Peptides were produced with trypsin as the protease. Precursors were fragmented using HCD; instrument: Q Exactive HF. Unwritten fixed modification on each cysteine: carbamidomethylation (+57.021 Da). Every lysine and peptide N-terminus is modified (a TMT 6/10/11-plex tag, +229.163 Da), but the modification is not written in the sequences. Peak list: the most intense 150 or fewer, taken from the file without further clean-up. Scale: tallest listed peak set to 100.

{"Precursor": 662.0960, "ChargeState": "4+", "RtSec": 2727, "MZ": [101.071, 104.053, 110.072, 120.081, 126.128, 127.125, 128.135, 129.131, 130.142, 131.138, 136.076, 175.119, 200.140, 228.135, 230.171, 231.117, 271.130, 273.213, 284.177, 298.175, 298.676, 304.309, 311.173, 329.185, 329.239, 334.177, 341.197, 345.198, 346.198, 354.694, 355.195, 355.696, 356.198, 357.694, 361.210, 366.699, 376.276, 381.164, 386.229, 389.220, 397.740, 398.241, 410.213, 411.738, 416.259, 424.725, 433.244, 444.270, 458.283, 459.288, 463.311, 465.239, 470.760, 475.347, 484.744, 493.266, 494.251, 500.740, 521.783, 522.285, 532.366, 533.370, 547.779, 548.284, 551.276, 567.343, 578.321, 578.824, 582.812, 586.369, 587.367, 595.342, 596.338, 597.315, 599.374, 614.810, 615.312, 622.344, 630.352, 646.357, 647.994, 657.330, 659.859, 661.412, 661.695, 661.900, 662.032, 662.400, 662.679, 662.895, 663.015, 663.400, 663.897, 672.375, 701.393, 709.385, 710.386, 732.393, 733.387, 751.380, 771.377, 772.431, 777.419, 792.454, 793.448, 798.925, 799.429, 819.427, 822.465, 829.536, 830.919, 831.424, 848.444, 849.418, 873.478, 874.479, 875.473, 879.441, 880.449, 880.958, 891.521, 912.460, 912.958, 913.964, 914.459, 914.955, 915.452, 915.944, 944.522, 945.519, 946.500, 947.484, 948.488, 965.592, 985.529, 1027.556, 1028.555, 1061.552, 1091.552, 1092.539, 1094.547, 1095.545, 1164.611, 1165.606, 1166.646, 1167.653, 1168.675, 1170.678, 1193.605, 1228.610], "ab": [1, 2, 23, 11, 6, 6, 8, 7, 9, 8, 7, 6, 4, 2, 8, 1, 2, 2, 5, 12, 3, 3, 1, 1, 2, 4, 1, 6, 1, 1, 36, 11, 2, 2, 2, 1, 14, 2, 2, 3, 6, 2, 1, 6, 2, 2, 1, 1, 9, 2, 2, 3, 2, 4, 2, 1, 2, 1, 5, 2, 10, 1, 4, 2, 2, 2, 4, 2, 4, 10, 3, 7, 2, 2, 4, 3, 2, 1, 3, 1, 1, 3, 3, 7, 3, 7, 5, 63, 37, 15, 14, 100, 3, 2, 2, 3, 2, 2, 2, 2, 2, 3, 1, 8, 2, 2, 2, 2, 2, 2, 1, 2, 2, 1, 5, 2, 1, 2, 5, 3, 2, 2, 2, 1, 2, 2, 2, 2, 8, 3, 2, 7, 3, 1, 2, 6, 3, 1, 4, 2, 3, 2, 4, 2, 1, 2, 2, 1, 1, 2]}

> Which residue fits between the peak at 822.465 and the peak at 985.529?
For a gap of 163.064, the match is tyrosine (Y), with residue mass 163.063.

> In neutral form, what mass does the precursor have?
Taking the proton mass 1.00728 off the m/z and then multiplying by 4 gives 2644.355 Da.

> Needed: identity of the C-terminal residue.
Arginine (R)

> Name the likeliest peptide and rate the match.
DIHNIYGLYVHM(ox)ATADGLIQR (0.90)

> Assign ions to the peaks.
101.071 (Imm-Q), 104.053 (Imm-M), 110.072 (Imm-H), 126.128 (tag reporter), 127.125 (tag reporter), 128.135 (tag reporter), 129.131 (tag reporter), 130.142 (tag reporter), 131.138 (tag reporter), 136.076 (Imm-Y), 175.119 (y1+), 200.140 (int(NI-CO)), 228.135 (int(NI)), 230.171 (cleaved tag), 298.175 (b3++), 298.676 (b3++ iso1), 334.177 (int(IYG)), 345.198 (b1+), 346.198 (b1+ iso1), 355.195 (b4++), 355.696 (b4++ iso1), 356.198 (b4++ iso2), 410.213 (y11+++), 411.738 (b5++), 416.259 (y3+), 433.244 (int(GLYV)), 458.283 (b2+), 459.288 (b2+ iso1), 493.266 (b6++), 521.783 (b7++), 522.285 (b7++ iso1), 547.779 (y19++++), 567.343 (a3+), 578.321 (b8++), 578.824 (b8++ iso1), 582.812 (y11-CH4SO++), 586.369 (y5+), 587.367 (y5+ iso1), 595.342 (b3+), 614.810 (y11++), 615.312 (y11++ iso1), 659.859 (b9++), 701.393 (y6+), 709.385 (b4+), 710.386 (b4+ iso1), 772.431 (y7+), 798.925 (y15-CH4SO++), 799.429 (y15-CH4SO++ iso1), 822.465 (b5+), 830.919 (y15++), 831.424 (y15++ iso1), 873.478 (y8+), 874.479 (y8+ iso1), 912.460 (y16++), 912.958 (y16++ iso1), 944.522 (y9+), 945.519 (y9+ iso1), 985.529 (b6+), 1027.556 (y10-CH4SO+), 1028.555 (y10-CH4SO+ iso1), 1091.552 (y10+), 1094.547 (y19++), 1164.611 (y11-CH4SO+), 1165.606 (y11-CH4SO+ iso1), 1228.610 (y11+)
Probably co-isolated: VMNTGSQFVMEGVK (3+), giving 376.276 (y1+), 475.347 (y2+), 532.366 (y3+), 661.412 (y4+), 732.393 (b5+), 792.454 (y5+), 819.427 (b6+), 891.521 (y6+), 947.484 (b7+), 1166.646 (y8+)